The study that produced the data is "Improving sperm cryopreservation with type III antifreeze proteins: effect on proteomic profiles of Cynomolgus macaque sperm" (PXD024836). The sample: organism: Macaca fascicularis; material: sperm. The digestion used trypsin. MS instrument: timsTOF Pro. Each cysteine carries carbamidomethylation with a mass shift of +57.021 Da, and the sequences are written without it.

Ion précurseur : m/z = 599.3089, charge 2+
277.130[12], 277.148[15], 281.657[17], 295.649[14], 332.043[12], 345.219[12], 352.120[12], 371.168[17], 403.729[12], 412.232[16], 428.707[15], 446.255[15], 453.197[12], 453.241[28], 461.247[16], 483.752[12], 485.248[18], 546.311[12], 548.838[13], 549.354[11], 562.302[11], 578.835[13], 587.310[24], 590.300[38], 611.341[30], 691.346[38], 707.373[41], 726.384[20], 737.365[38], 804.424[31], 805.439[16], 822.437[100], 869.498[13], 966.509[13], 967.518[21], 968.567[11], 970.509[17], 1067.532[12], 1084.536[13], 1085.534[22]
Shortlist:
  LDFPNIQHTL (confidence 0.50)
Ion assignments: {"precursor-H2O++": 590.30, "y5": 611.34, "y6-H2O": 707.37, "y7-H2O": 804.42, "y7": 822.44, "y9-NH3": 1067.53, "y9": 1084.54}